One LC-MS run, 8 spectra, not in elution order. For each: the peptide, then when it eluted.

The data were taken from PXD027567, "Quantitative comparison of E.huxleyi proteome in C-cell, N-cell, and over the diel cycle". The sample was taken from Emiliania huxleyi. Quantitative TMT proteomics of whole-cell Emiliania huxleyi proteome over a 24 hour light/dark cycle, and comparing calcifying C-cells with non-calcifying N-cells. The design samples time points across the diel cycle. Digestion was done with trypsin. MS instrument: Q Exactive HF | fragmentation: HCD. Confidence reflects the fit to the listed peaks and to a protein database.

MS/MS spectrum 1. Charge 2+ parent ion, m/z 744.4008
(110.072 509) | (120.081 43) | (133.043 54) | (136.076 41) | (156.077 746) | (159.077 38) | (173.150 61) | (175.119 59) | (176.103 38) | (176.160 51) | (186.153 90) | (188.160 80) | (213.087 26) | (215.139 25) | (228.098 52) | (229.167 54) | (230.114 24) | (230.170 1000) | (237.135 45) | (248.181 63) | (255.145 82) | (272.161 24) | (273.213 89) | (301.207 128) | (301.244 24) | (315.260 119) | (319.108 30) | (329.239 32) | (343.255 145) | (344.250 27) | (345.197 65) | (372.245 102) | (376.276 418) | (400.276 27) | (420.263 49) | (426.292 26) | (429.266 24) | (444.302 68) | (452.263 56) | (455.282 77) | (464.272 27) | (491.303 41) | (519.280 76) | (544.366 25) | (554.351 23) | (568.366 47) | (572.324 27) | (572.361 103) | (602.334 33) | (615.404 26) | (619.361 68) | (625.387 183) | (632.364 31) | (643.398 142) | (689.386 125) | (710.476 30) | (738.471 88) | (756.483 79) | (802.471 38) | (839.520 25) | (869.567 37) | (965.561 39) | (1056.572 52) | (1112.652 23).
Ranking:
- [TMT6plex]-AAM[Oxidation]LGITGC[Carbamidomethyl]LVH (confidence 0.99)
Peaks accounted for:
(110.072 509) H immonium | (120.081 43) ? | (133.043 54) C(cam) immonium | (136.076 41) ? | (156.077 746) y1 | (159.077 38) ? | (173.150 61) ? | (175.119 59) ? | (176.103 38) ? | (176.160 51) ? | (186.153 90) ? | (188.160 80) ? | (213.087 26) ? | (215.139 25) ? | (228.098 52) ? | (229.167 54) ? | (230.114 24) ? | (230.170 1000) intact tag | (237.135 45) y2-H2O | (248.181 63) ? | (255.145 82) y2 | (272.161 24) GIT internal | (273.213 89) a1 | (301.207 128) b1 | (301.244 24) ? | (315.260 119) ? | (319.108 30) TGC[Carbamidomethyl] internal | (329.239 32) ? | (343.255 145) ? | (344.250 27) a2 | (345.197 65) ? | (372.245 102) b2 | (376.276 418) ? | (400.276 27) ? | (420.263 49) ? | (426.292 26) ? | (429.266 24) ? | (444.302 68) ? | (452.263 56) ? | (455.282 77) b3-CH4SO | (464.272 27) ? | (491.303 41) ? | (519.280 76) b3 | (544.366 25) ? | (554.351 23) ? | (568.366 47) b4-CH4SO | (572.324 27) ? | (572.361 103) ? | (602.334 33) ? | (615.404 26) ? | (619.361 68) ? | (625.387 183) b5-CH4SO | (632.364 31) b4 | (643.398 142) ? | (689.386 125) b5 | (710.476 30) ? | (738.471 88) b6-CH4SO | (756.483 79) ? | (802.471 38) b6 | (839.520 25) b7-CH4SO | (869.567 37) ? | (965.561 39) ? | (1056.572 52) b9-CH4SO | (1112.652 23) ?.
Elution time: 140.9 minutes

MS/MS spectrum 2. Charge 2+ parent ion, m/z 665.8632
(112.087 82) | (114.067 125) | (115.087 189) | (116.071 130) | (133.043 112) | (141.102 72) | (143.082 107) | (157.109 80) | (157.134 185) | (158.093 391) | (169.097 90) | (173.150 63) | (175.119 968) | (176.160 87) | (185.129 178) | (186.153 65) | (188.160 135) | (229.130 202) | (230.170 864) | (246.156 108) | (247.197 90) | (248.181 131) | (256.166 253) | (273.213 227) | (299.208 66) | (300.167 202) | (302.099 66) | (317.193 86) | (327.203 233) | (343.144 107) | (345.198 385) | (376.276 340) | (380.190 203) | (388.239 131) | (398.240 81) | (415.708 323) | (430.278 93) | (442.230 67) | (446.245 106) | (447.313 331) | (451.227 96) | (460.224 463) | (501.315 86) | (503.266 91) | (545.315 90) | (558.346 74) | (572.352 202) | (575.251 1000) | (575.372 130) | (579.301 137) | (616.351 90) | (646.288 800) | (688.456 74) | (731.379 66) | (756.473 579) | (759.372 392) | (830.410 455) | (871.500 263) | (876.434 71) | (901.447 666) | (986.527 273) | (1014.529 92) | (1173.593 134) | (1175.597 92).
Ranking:
- [TMT6plex]-DDDAIAAIAAR (confidence 0.99)
Peaks accounted for:
(112.087 82) R-NH3 immonium | (114.067 125) ? | (115.087 189) AA-CO internal | (116.071 130) ? | (133.043 112) ? | (141.102 72) ? | (143.082 107) AA internal | (157.109 80) y1-H2O | (157.134 185) AI-CO internal | (158.093 391) y1-NH3 | (169.097 90) ? | (173.150 63) ? | (175.119 968) y1 | (176.160 87) ? | (185.129 178) AI internal | (186.153 65) ? | (188.160 135) ? | (229.130 202) y2-NH3 | (230.170 864) intact tag | (246.156 108) y2 | (247.197 90) ? | (248.181 131) ? | (256.166 253) AIA internal | (273.213 227) ? | (299.208 66) ? | (300.167 202) y3-NH3 | (302.099 66) DDA internal | (317.193 86) y3 | (327.203 233) AIAA internal | (343.144 107) ? | (345.198 385) b1 | (376.276 340) ? | (380.190 203) ? | (388.239 131) ? | (398.240 81) ? | (415.708 323) ? | (430.278 93) y4 | (442.230 67) ? | (446.245 106) ? | (447.313 331) ? | (451.227 96) ? | (460.224 463) b2 | (501.315 86) y5 | (503.266 91) ? | (545.315 90) ? | (558.346 74) ? | (572.352 202) y6 | (575.251 1000) b3 | (575.372 130) ? | (579.301 137) ? | (616.351 90) ? | (646.288 800) b4 | (688.456 74) ? | (731.379 66) a5 | (756.473 579) y8 | (759.372 392) b5 | (830.410 455) b6 | (871.500 263) y9 | (876.434 71) ? | (901.447 666) b7 | (986.527 273) y10 | (1014.529 92) b8 | (1173.593 134) ? | (1175.597 92) ?.
Elution time: 107.3 minutes

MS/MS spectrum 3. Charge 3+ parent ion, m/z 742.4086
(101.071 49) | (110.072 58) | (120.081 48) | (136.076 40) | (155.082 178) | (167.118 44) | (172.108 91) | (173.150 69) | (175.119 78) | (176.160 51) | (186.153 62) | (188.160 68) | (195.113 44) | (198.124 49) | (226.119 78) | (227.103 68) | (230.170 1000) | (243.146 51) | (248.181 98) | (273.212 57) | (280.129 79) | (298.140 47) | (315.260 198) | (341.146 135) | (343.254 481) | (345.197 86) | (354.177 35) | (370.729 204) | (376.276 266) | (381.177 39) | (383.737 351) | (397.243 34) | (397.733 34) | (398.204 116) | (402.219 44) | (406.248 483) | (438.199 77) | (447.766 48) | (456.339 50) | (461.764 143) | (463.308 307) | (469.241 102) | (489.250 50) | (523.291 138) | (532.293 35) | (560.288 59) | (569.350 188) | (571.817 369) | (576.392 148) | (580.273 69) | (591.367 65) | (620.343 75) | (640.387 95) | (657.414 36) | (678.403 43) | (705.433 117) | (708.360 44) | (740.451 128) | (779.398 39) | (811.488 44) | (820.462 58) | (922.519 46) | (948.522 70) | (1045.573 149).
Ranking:
- [TMT6plex]-IPEAM[Oxidation]AQPPPGADELSK[TMT6plex] (confidence 0.90)
Peaks accounted for:
(101.071 49) Q immonium | (110.072 58) ? | (120.081 48) ? | (136.076 40) ? | (155.082 178) ? | (167.118 44) ? | (172.108 91) ? | (173.150 69) ? | (175.119 78) ? | (176.160 51) ? | (186.153 62) ? | (188.160 68) ? | (195.113 44) ? | (198.124 49) ? | (226.119 78) PGA internal | (227.103 68) ? | (230.170 1000) intact tag | (243.146 51) ? | (248.181 98) ? | (273.212 57) ? | (280.129 79) PEA-H2O internal | (298.140 47) PEA internal | (315.260 198) a1 | (341.146 135) PGAD internal | (343.254 481) b1 | (345.197 86) ? | (354.177 35) ? | (370.729 204) ? | (376.276 266) y1 | (381.177 39) ? | (383.737 351) ? | (397.243 34) ? | (397.733 34) ? | (398.204 116) ? | (402.219 44) y5-NH3²⁺ | (406.248 483) ? | (438.199 77) PPGAD internal | (447.766 48) ? | (456.339 50) ? | (461.764 143) ? | (463.308 307) y2 | (469.241 102) ? | (489.250 50) ? | (523.291 138) y8²⁺ | (532.293 35) ? | (560.288 59) ? | (569.350 188) b3 | (571.817 369) y9²⁺ | (576.392 148) y3 | (580.273 69) ? | (591.367 65) ? | (620.343 75) y10²⁺ | (640.387 95) b4 | (657.414 36) ? | (678.403 43) ? | (705.433 117) y4 | (708.360 44) ? | (740.451 128) ? | (779.398 39) ? | (811.488 44) ? | (820.462 58) y5 | (922.519 46) b7-CH4SO | (948.522 70) y7 | (1045.573 149) y8.
Elution time: 107.7 minutes

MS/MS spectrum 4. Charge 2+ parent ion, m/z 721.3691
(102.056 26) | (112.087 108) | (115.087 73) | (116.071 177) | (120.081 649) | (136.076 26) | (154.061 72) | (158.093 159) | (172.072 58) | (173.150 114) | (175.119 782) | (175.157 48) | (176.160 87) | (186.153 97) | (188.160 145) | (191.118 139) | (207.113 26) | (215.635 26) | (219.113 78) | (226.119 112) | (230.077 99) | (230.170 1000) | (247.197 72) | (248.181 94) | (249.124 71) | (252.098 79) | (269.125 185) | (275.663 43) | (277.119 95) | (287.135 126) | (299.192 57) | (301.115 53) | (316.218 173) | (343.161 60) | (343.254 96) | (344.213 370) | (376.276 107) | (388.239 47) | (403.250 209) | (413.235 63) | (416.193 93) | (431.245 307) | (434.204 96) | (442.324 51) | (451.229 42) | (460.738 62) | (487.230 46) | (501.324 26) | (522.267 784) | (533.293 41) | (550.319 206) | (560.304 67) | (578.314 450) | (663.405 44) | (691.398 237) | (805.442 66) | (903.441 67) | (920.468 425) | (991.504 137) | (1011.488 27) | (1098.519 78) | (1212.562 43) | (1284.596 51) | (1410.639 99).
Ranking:
- [TMT6plex]-NSFINDAFER (confidence 0.99)
Peaks accounted for:
(102.056 26) E immonium | (112.087 108) R-NH3 immonium | (115.087 73) ? | (116.071 177) ? | (120.081 649) F immonium | (136.076 26) ? | (154.061 72) ? | (158.093 159) y1-NH3 | (172.072 58) ? | (173.150 114) ? | (175.119 782) y1 | (175.157 48) ? | (176.160 87) ? | (186.153 97) ? | (188.160 145) ? | (191.118 139) AF-CO internal | (207.113 26) ? | (215.635 26) ? | (219.113 78) AF internal | (226.119 112) ? | (230.077 99) ND internal | (230.170 1000) intact tag | (247.197 72) ? | (248.181 94) ? | (249.124 71) FE-CO internal | (252.098 79) ? | (269.125 185) ? | (275.663 43) ? | (277.119 95) FE internal | (287.135 126) y2-NH3 | (299.192 57) ? | (301.115 53) NDA internal | (316.218 173) a1 | (343.161 60) IND internal | (343.254 96) ? | (344.213 370) b1 | (376.276 107) ? | (388.239 47) ? | (403.250 209) a2 | (413.235 63) b2-H2O | (416.193 93) ? | (431.245 307) b2 | (434.204 96) y3-NH3 | (442.324 51) ? | (451.229 42) y3 | (460.738 62) ? | (487.230 46) ? | (501.324 26) ? | (522.267 784) y4 | (533.293 41) ? | (550.319 206) a3 | (560.304 67) b3-H2O | (578.314 450) b3 | (663.405 44) a4 | (691.398 237) b4 | (805.442 66) b5 | (903.441 67) b6-NH3 | (920.468 425) b6 | (991.504 137) b7 | (1011.488 27) y8 | (1098.519 78) y9 | (1212.562 43) ? | (1284.596 51) ? | (1410.639 99) ?.
Elution time: 130.6 minutes

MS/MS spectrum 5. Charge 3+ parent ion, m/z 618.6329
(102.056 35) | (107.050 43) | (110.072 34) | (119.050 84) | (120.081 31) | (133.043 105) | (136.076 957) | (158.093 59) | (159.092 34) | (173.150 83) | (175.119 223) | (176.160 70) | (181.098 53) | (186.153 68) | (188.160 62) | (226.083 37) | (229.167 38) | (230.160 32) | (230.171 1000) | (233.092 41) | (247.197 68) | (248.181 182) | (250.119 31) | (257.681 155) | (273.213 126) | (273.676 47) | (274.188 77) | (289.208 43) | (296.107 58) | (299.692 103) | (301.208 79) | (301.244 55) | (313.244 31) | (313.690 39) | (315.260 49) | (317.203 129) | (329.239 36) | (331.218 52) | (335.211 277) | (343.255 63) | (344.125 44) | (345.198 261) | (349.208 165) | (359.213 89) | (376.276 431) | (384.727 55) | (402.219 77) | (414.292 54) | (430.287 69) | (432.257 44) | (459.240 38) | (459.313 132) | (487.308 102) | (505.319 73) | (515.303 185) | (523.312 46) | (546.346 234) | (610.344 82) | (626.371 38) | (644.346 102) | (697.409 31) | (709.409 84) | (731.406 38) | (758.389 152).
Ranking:
- [TMT6plex]-N[Deamidated]GLENYC[Carbamidomethyl]YSM[Oxidation]K[TMT6plex] (confidence 0.99)
Peaks accounted for:
(102.056 35) E immonium | (107.050 43) ? | (110.072 34) ? | (119.050 84) ? | (120.081 31) ? | (133.043 105) C(cam) immonium | (136.076 957) Y immonium | (158.093 59) ? | (159.092 34) ? | (173.150 83) ? | (175.119 223) ? | (176.160 70) ? | (181.098 53) ? | (186.153 68) ? | (188.160 62) ? | (226.083 37) ? | (229.167 38) ? | (230.160 32) ? | (230.171 1000) intact tag | (233.092 41) ? | (247.197 68) ? | (248.181 182) ? | (250.119 31) ? | (257.681 155) ? | (273.213 126) ? | (273.676 47) ? | (274.188 77) ? | (289.208 43) ? | (296.107 58) ? | (299.692 103) ? | (301.208 79) ? | (301.244 55) ? | (313.244 31) ? | (313.690 39) ? | (315.260 49) ? | (317.203 129) a1 | (329.239 36) ? | (331.218 52) ? | (335.211 277) ? | (343.255 63) ? | (344.125 44) ? | (345.198 261) b1 | (349.208 165) ? | (359.213 89) ? | (376.276 431) y1 | (384.727 55) ? | (402.219 77) b2 | (414.292 54) ? | (430.287 69) ? | (432.257 44) ? | (459.240 38) ? | (459.313 132) y2-CH4SO | (487.308 102) a3 | (505.319 73) ? | (515.303 185) b3 | (523.312 46) y2 | (546.346 234) y3-CH4SO | (610.344 82) y3 | (626.371 38) ? | (644.346 102) b4 | (697.409 31) ? | (709.409 84) y4-CH4SO | (731.406 38) ? | (758.389 152) b5.
Elution time: 98.7 minutes

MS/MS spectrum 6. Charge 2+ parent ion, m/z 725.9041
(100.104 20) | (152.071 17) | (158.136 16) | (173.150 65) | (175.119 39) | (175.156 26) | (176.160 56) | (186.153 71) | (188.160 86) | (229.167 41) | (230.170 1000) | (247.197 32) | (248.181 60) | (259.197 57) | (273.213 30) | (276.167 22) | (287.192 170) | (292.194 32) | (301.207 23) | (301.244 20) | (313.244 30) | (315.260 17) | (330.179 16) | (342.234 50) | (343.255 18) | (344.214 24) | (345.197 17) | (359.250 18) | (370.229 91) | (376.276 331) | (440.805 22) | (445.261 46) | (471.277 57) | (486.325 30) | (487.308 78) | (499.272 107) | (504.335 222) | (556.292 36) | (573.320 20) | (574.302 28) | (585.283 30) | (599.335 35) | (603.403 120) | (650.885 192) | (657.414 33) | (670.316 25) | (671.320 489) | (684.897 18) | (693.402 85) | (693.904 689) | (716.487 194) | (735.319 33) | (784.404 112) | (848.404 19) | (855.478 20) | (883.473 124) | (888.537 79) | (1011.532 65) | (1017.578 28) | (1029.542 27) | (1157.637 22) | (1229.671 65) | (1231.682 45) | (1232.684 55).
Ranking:
- [TMT6plex]-GM[Oxidation]EGDLVQK[TMT6plex] (confidence 0.99)
Peaks accounted for:
(100.104 20) ? | (152.071 17) ? | (158.136 16) ? | (173.150 65) ? | (175.119 39) ? | (175.156 26) ? | (176.160 56) ? | (186.153 71) ? | (188.160 86) ? | (229.167 41) ? | (230.170 1000) intact tag | (247.197 32) ? | (248.181 60) ? | (259.197 57) a1 | (273.213 30) ? | (276.167 22) ? | (287.192 170) b1 | (292.194 32) ? | (301.207 23) ? | (301.244 20) ? | (313.244 30) ? | (315.260 17) ? | (330.179 16) ? | (342.234 50) ? | (343.255 18) ? | (344.214 24) ? | (345.197 17) ? | (359.250 18) y1-NH3 | (370.229 91) b2-CH4SO | (376.276 331) y1 | (440.805 22) ? | (445.261 46) ? | (471.277 57) ? | (486.325 30) y2-H2O | (487.308 78) y2-NH3 | (499.272 107) b3-CH4SO | (504.335 222) y2 | (556.292 36) b4-CH4SO | (573.320 20) ? | (574.302 28) y8-NH3²⁺ | (585.283 30) ? | (599.335 35) ? | (603.403 120) y3 | (650.885 192) ? | (657.414 33) ? | (670.316 25) ? | (671.320 489) b5-CH4SO | (684.897 18) ? | (693.402 85) ? | (693.904 689) parent-CH4SO²⁺ | (716.487 194) y4 | (735.319 33) b5 | (784.404 112) b6-CH4SO | (848.404 19) b6 | (855.478 20) ? | (883.473 124) b7-CH4SO | (888.537 79) y6 | (1011.532 65) b8-CH4SO | (1017.578 28) y7 | (1029.542 27) ? | (1157.637 22) ? | (1229.671 65) ? | (1231.682 45) ? | (1232.684 55) ?.
Elution time: 60.9 minutes

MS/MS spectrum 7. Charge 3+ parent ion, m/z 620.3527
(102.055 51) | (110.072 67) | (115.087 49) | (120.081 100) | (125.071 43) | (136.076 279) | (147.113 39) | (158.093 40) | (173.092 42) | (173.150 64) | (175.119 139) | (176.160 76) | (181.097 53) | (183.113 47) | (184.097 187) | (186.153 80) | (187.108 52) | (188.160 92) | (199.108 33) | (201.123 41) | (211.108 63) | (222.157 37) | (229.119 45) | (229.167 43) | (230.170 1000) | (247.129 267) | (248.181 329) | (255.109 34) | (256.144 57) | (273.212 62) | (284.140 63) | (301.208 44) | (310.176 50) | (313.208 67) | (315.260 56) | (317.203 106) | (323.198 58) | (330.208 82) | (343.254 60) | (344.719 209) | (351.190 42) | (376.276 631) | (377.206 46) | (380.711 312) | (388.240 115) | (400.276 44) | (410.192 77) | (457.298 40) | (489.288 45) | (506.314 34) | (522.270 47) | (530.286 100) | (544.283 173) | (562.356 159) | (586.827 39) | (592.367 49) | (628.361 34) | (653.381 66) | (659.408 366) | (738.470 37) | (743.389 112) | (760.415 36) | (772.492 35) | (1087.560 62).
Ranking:
- [TMT6plex]-SATRDPTEIPWK[TMT6plex] (confidence 0.99)
Peaks accounted for:
(102.055 51) E immonium | (110.072 67) ? | (115.087 49) ? | (120.081 100) ? | (125.071 43) ? | (136.076 279) ? | (147.113 39) ? | (158.093 40) ? | (173.092 42) ? | (173.150 64) ? | (175.119 139) ? | (176.160 76) ? | (181.097 53) ? | (183.113 47) ? | (184.097 187) ? | (186.153 80) ? | (187.108 52) ? | (188.160 92) ? | (199.108 33) ? | (201.123 41) ? | (211.108 63) ? | (222.157 37) ? | (229.119 45) ? | (229.167 43) ? | (230.170 1000) intact tag | (247.129 267) ? | (248.181 329) ? | (255.109 34) ? | (256.144 57) ? | (273.212 62) ? | (284.140 63) ? | (301.208 44) ? | (310.176 50) ? | (313.208 67) ? | (315.260 56) ? | (317.203 106) b1 | (323.198 58) b4²⁺ | (330.208 82) y3²⁺ | (343.254 60) ? | (344.719 209) ? | (351.190 42) ? | (376.276 631) y1 | (377.206 46) ? | (380.711 312) b5²⁺ | (388.240 115) b2 | (400.276 44) ? | (410.192 77) ? | (457.298 40) ? | (489.288 45) b3 | (506.314 34) ? | (522.270 47) ? | (530.286 100) ? | (544.283 173) b8²⁺ | (562.356 159) y2 | (586.827 39) ? | (592.367 49) ? | (628.361 34) b4-NH3 | (653.381 66) ? | (659.408 366) y3 | (738.470 37) ? | (743.389 112) b5-NH3 | (760.415 36) b5 | (772.492 35) y4 | (1087.560 62) b8.
Elution time: 108.9 minutes

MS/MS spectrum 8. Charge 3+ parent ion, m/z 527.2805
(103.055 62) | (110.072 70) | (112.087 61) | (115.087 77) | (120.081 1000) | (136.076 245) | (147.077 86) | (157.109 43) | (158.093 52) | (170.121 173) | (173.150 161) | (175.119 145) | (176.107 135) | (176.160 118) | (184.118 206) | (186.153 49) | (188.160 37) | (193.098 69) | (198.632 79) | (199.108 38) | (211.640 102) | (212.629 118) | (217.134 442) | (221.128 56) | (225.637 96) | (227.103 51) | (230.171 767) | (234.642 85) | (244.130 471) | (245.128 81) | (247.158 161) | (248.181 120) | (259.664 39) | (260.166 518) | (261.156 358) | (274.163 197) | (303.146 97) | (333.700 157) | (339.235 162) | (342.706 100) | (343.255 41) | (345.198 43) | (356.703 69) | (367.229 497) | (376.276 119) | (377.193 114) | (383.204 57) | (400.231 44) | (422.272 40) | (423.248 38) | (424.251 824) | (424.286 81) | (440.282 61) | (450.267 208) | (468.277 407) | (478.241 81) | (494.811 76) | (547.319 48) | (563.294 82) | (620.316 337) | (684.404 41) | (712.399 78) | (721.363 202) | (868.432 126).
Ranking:
- [TMT6plex]-HTPFFTGYRPQ (confidence 0.99)
Peaks accounted for:
(103.055 62) ? | (110.072 70) H immonium | (112.087 61) R-NH3 immonium | (115.087 77) ? | (120.081 1000) F immonium | (136.076 245) Y immonium | (147.077 86) y1 | (157.109 43) ? | (158.093 52) ? | (170.121 173) ? | (173.150 161) ? | (175.119 145) ? | (176.107 135) ? | (176.160 118) ? | (184.118 206) b1²⁺ | (186.153 49) ? | (188.160 37) ? | (193.098 69) ? | (198.632 79) ? | (199.108 38) TP internal | (211.640 102) ? | (212.629 118) ? | (217.134 442) PF-CO internal | (221.128 56) ? | (225.637 96) b2-H2O²⁺ | (227.103 51) y2-NH3 | (230.171 767) intact tag | (234.642 85) b2²⁺ | (244.130 471) y2 | (245.128 81) PF internal | (247.158 161) ? | (248.181 120) ? | (259.664 39) ? | (260.166 518) ? | (261.156 358) ? | (274.163 197) b3-H2O²⁺ | (303.146 97) ? | (333.700 157) ? | (339.235 162) a1 | (342.706 100) ? | (343.255 41) ? | (345.198 43) ? | (356.703 69) b4²⁺ | (367.229 497) b1 | (376.276 119) ? | (377.193 114) GYR internal | (383.204 57) y3-NH3 | (400.231 44) y3 | (422.272 40) ? | (423.248 38) ? | (424.251 824) ? | (424.286 81) ? | (440.282 61) a2 | (450.267 208) b2-H2O | (468.277 407) b2 | (478.241 81) TGYR internal | (494.811 76) ? | (547.319 48) b3-H2O | (563.294 82) y4 | (620.316 337) y5 | (684.404 41) a4 | (712.399 78) b4 | (721.363 202) y6 | (868.432 126) y7.
Elution time: 83.7 minutes